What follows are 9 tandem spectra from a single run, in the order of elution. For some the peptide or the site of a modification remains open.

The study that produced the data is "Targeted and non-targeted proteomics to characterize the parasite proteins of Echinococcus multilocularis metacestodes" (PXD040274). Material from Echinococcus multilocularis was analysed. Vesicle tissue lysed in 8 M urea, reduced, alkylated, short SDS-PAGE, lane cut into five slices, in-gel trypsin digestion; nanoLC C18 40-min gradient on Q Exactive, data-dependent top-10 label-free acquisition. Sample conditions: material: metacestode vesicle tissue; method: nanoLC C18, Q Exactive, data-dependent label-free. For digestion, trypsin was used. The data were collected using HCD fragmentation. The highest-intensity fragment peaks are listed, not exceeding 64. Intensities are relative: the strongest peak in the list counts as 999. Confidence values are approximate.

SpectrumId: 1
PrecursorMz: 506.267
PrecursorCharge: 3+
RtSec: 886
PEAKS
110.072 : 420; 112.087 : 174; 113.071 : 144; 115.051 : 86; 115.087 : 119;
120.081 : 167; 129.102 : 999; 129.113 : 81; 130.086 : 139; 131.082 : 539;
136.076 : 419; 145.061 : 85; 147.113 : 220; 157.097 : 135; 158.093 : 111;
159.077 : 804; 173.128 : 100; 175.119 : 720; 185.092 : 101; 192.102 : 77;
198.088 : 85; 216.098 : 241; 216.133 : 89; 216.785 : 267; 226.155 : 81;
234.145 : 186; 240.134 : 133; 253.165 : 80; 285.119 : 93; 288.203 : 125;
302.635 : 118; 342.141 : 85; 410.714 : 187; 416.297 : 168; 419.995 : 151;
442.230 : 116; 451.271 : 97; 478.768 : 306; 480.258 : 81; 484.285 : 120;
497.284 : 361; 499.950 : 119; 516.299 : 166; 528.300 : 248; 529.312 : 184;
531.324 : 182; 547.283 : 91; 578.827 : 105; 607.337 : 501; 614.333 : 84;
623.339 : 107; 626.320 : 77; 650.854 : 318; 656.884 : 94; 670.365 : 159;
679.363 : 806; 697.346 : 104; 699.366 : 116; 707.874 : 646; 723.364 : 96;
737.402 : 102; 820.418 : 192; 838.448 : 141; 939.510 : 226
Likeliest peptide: TGGSGTVTTTRPPQR as its M+1 isotope
Match probability: 99%
Alternatives: -
Peaks accounted for: Imm-R-NH3 112.09, internal-GG 115.05, Imm-R 129.11, a2 131.08, internal-GS 145.06, y1-NH3 158.09, b2 159.08, y1 175.12, b3-H2O 198.09, b3 216.10, b4-H2O 285.12, b5-H2O 342.14, y8(2+) 478.77, y4-NH3 480.26, y4 497.28, y9(2+) 528.30, y10(2+) 578.83, y11(2+) 607.34, y12(2+) 650.85, y13-H2O(2+) 670.37, y13(2+) 679.36, y14-NH3(2+) 699.37, y14(2+) 707.87, y6-NH3 737.40, y7-NH3 838.45, y8-NH3 939.51

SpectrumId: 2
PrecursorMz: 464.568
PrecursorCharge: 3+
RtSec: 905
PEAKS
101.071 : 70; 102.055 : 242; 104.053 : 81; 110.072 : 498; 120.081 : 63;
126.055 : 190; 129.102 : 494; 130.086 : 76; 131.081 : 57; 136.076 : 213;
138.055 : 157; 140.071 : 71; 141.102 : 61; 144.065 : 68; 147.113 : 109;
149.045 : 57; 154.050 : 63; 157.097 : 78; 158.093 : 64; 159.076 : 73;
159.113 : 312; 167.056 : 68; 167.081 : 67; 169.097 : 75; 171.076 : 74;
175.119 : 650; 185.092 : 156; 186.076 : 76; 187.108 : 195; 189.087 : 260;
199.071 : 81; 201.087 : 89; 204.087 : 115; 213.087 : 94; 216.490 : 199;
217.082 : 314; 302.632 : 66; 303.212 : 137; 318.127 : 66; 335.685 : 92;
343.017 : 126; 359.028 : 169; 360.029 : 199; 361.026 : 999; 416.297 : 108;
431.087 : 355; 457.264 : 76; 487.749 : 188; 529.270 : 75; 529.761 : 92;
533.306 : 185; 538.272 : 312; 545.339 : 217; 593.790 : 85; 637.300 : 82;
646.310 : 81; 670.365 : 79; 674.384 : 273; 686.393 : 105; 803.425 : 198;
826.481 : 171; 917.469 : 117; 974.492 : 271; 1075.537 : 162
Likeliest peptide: VSETGNEEEIKR as its M+1 isotope
Match probability: 99%
Alternatives: -
Peaks accounted for: Imm-E 102.06, y1-NH3 158.09, a2 159.11, b2-H2O 169.10, y1 175.12, b2 187.11, y2 303.21, internal-SET 318.13, y3 416.30, y8(2+) 487.75, y9-H2O(2+) 529.27, y9-NH3(2+) 529.76, y9(2+) 538.27, y4 545.34, y10-H2O(2+) 593.79, y11-H2O(2+) 637.30, y11(2+) 646.31, y5 674.38, y6 803.43, y7 917.47, y8 974.49, y9 1075.54

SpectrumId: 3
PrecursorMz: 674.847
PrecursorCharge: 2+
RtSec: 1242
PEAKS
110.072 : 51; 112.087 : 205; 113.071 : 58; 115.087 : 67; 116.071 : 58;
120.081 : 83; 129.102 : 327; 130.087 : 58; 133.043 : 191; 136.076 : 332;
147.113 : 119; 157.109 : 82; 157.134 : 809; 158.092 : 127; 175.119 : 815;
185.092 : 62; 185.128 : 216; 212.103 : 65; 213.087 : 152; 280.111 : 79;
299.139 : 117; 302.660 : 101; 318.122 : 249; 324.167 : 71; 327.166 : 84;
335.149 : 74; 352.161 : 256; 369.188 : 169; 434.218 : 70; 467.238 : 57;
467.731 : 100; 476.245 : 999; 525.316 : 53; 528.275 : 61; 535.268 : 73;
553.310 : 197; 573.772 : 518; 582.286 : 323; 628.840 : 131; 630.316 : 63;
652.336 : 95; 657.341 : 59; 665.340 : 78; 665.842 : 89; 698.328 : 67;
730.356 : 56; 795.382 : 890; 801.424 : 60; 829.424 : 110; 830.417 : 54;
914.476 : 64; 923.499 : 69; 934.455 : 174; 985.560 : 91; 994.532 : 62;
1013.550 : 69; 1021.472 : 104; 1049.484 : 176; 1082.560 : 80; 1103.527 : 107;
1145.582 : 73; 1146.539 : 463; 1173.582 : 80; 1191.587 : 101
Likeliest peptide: ALPDRPYTVC[Carbamidomethyl]R as its M+1 isotope
Match probability: 99%
Alternatives: -
Peaks accounted for: Imm-R-NH3 112.09, Imm-C(cam) 133.04, Imm-Y 136.08, y1-H2O 157.11, a2 157.13, y1-NH3 158.09, y1 175.12, internal-PD-CO 185.09, b2 185.13, internal-PD 213.09, y2-NH3 318.12, y2 335.15, internal-PDR 369.19, y3 434.22, y7-H2O(2+) 467.24, y7-NH3(2+) 467.73, y7(2+) 476.25, a5 525.32, y4 535.27, b5 553.31, y9-NH3(2+) 573.77, y9(2+) 582.29, y10-NH3(2+) 630.32, prec-H2O(2+) 665.34, prec-H2O(2+) M+1 665.84, y5 698.33, internal-PDRPYT 730.36, y6 795.38, b8 914.48, y7-NH3 934.46, b9 1013.55, y8-NH3 1049.48, a10 1145.58, y9-NH3 1146.54, b10 1173.58

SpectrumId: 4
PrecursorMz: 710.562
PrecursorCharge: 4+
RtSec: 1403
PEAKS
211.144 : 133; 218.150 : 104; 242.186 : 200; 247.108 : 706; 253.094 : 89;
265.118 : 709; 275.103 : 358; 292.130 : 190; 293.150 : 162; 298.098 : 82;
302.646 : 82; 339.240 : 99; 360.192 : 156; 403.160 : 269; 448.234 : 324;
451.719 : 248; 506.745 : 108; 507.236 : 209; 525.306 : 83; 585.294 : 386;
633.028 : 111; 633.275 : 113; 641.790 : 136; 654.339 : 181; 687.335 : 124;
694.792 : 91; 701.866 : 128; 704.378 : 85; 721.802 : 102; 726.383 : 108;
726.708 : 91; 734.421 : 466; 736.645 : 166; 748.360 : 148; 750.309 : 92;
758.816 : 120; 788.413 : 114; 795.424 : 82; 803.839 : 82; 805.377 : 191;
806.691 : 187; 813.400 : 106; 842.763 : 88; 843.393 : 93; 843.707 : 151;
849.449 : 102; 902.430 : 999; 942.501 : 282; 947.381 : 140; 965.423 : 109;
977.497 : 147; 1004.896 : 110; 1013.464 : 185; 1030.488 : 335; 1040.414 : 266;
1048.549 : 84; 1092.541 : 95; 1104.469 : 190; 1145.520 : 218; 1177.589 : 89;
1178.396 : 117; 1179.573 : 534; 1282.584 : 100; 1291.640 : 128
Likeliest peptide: EYQPLKADC[Carbamidomethyl]QYC[Carbamidomethyl]HDQPGYHC[Carbamidomethyl]IR as its M+1 isotope
Match probability: 99%
Alternatives: -
Peaks accounted for: internal-PL 211.14, internal-LK 242.19, internal-HD 253.09, a2 265.12, b2-H2O 275.10, internal-YQ 292.13, y4(2+) 293.15, internal-C[Carbamidomethyl]H 298.10, internal-PLK 339.24, b3-H2O 403.16, y3 448.23, y7(2+) 451.72, y8-NH3(2+) 507.24, internal-PLKAD 525.31, y4 585.29, y10-NH3(2+) 633.28, y10(2+) 641.79, y11(2+) 721.80, y17(3+) 736.65, y5 748.36, y6 805.38, y19(3+) 806.69, y7 902.43, y14(2+) 947.38, y15(2+) 1004.90, y8-NH3 1013.46, y8 1030.49, y16(2+) 1040.41, y17(2+) 1104.47, y9 1145.52, y10 1282.58

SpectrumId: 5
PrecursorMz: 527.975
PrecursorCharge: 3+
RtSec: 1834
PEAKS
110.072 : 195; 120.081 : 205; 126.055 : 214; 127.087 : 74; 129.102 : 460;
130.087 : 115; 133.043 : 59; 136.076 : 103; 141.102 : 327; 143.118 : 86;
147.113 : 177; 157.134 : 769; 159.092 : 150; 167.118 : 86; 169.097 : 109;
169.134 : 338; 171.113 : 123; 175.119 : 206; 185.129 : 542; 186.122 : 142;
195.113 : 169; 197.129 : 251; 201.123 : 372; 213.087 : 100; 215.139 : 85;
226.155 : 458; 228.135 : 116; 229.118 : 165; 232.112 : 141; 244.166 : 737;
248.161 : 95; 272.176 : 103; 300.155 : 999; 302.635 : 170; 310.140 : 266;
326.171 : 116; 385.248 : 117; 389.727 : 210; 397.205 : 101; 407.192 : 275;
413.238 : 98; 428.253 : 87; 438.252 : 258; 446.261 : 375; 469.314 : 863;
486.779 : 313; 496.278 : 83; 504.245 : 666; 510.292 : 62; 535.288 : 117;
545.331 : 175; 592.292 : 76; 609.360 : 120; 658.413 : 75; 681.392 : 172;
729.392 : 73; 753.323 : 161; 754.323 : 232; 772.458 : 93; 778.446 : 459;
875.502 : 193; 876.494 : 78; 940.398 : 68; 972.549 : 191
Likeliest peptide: ALDIPVPPPPDPKPK as its M+1 isotope
Match probability: 99%
Alternatives: -
Peaks accounted for: y1-H2O 129.10, y1-NH3 130.09, y1 147.11, a2 157.13, b2-H2O 167.12, internal-PV-CO 169.13, b2 185.13, internal-PP 195.11, internal-PV 197.13, internal-LD-CO 201.12, internal-PD 213.09, y2-H2O 226.16, internal-LD 229.12, y2 244.17, b3 300.16, internal-PPD 310.14, internal-DIP 326.17, a4 385.25, y7(2+) 389.73, internal-PPPD 407.19, b4 413.24, y8(2+) 438.25, y4 469.31, y9(2+) 486.78, internal-PPPPD 504.25, b5 510.29, internal-PPDPK 535.29, b6 609.36, y6 681.39, y7 778.45, y8 875.50, y9 972.55

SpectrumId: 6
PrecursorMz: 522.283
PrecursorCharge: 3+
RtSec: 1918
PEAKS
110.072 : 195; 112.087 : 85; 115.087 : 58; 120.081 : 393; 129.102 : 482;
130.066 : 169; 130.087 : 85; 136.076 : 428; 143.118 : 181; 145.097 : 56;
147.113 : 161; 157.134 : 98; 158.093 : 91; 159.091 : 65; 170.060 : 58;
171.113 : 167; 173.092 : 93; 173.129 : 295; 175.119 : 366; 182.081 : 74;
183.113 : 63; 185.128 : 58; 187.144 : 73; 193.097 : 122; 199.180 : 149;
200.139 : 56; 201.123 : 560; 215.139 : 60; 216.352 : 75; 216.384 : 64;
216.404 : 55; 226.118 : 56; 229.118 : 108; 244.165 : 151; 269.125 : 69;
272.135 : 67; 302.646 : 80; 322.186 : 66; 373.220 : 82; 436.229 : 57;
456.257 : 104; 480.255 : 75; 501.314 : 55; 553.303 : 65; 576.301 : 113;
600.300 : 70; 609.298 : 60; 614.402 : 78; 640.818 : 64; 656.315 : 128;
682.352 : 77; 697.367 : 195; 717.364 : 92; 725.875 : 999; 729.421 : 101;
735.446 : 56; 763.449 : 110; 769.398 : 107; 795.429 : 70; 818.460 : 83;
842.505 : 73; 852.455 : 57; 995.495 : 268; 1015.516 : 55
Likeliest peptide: IGLERPELGYFNR as its M+1 isotope
Match probability: 99%
Alternatives: -
Peaks accounted for: Imm-R-NH3 112.09, Imm-F 120.08, Imm-Y 136.08, a2 143.12, y1-NH3 158.09, b2 171.11, y1 175.12, y2-NH3 272.14, y3 436.23, internal-GLER 456.26, y9(2+) 576.30, y10(2+) 640.82, y5 656.32, y11(2+) 697.37, y12-NH3(2+) 717.36, y12(2+) 725.88, y6 769.40, b7 795.43, y8 995.50

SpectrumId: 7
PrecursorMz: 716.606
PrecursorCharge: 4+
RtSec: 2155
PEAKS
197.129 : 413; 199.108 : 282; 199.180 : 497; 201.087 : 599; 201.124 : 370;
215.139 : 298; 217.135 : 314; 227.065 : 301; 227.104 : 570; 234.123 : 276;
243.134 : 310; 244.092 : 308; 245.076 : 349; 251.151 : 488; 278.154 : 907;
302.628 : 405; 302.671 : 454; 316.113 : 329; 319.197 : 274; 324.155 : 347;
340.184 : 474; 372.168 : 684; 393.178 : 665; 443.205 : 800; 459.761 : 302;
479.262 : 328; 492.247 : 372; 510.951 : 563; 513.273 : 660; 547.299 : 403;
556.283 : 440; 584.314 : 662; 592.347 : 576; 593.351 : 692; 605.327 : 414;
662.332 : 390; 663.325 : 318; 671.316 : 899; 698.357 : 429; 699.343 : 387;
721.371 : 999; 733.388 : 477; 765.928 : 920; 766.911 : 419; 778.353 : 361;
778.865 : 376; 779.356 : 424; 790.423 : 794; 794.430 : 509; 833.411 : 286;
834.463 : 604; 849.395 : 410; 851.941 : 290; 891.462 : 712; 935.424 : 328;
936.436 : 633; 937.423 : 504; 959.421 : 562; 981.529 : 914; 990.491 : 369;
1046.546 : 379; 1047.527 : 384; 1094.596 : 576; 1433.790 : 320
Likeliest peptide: AYHAIDPAKNWTMGINGETGQLVDMK as its M+3 isotope
Match probability: 85%
Alternatives: AYHAIDPAKNWTMGIN[Deamidated]GETGQLVDMK as its M+2 isotope, probability 10%
A deamidated peptide is hard to tell from a heavier isotope of the unmodified one.
Peaks accounted for (first sequence): y2 278.15, b3 372.17, y3 393.18, b4 443.21, y4 492.25, b5 556.28, y5 605.33, b6 671.32, y19(3+) 698.36, y6 733.39, b14(2+) 778.87, y7 790.42, y8 891.46

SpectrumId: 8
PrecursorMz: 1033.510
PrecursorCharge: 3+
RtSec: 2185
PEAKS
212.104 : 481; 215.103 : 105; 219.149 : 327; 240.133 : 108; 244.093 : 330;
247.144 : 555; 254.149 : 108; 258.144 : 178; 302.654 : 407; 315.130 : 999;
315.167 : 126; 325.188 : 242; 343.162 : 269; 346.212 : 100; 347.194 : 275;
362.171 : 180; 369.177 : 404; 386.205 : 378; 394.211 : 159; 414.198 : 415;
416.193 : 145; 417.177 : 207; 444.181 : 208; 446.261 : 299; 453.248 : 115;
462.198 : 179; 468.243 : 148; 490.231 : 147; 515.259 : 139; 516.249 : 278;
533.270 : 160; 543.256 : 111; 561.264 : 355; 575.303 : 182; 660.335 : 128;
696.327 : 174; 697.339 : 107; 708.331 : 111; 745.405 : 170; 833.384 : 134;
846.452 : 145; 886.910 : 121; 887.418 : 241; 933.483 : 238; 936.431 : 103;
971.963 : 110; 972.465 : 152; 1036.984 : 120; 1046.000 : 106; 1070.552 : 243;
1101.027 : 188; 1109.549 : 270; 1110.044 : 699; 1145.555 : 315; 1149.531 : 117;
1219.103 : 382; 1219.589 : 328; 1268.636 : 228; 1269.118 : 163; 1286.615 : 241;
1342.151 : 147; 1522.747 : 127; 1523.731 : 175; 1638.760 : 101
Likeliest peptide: AGADVFVFAPN[Deamidated]IQQDHVTDHSTGLEVAEK as its M+2 isotope
Match probability: 60%
Alternatives: AGADVFVFAPNIQ[Deamidated]QDHVTDHSTGLEVAEK as its M+2 isotope, probability 15%; AGADVFVFAPNIQQ[Deamidated]DHVTDHSTGLEVAEK as its M+2 isotope, probability 15%
Peaks accounted for (first sequence): internal-DV 215.10, internal-VF-CO 219.15, internal-QD 244.09, internal-VF 247.14, y2-H2O 258.14, b4 315.13, internal-GADV 343.16, internal-VFV 346.21, y3 347.19, internal-DVF 362.17, a5 386.21, internal-FVF 394.21, b5 414.20, y4 446.26, a6 533.27, b6-H2O 543.26, b6 561.26, y5 575.30, b7 660.34, y7 745.41, y8 846.45, y9 933.48, y10 1070.55, y20-H2O(2+) 1101.03, y20(2+) 1110.04, y21(2+) 1145.56, y22(2+) 1219.10, y23(2+) 1268.64, y12 1286.62, y24(2+) 1342.15, y14 1522.75

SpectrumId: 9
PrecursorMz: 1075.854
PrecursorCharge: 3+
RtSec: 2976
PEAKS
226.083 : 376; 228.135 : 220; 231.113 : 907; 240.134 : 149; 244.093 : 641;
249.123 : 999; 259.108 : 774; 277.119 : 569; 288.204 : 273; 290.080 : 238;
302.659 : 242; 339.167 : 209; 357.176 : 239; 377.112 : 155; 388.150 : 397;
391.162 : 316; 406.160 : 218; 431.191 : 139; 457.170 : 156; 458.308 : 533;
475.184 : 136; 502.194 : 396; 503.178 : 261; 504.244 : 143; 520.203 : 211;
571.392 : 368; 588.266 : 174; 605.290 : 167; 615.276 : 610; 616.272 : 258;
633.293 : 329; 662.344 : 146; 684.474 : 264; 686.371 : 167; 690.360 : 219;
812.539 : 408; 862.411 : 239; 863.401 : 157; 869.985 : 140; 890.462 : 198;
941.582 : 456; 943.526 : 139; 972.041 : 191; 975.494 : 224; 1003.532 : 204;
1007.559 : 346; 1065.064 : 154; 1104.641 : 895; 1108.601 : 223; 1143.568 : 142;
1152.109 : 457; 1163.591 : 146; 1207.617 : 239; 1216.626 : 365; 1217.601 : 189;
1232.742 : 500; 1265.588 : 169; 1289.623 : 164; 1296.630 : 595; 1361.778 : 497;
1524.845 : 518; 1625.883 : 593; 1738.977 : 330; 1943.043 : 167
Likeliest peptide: EFENLC[Carbamidomethyl]ESSDAGFLTYEKYEQLLGLLR as its M+1 isotope
Match probability: 99%
Alternatives: -
Peaks accounted for: internal-EN-H2O 226.08, internal-NL 228.14, internal-EN 244.09, a2 249.12, b2-H2O 259.11, b2 277.12, y2 288.20, internal-C[Carbamidomethyl]E 290.08, internal-ENL-H2O 339.17, internal-ENL 357.18, internal-C[Carbamidomethyl]ES 377.11, b3-H2O 388.15, internal-FEN 391.16, b3 406.16, y4 458.31, b4-H2O 502.19, b4-NH3 503.18, internal-FENL 504.24, b4 520.20, y5 571.39, a5 605.29, b5-H2O 615.28, b5-NH3 616.27, b5 633.29, y6 684.47, y7 812.54, y14(2+) 869.99, y8 941.58, y15(2+) 943.53, y16(2+) 972.04, y17(2+) 1007.56, y18(2+) 1065.06, y9 1104.64, y19(2+) 1108.60, y20-NH3(2+) 1143.57, y20(2+) 1152.11, y21-H2O(2+) 1207.62, y21(2+) 1216.63, y10 1232.74, y22(2+) 1296.63, y11 1361.78, y12 1524.85, y13 1625.88, y14 1738.98, y16 1943.04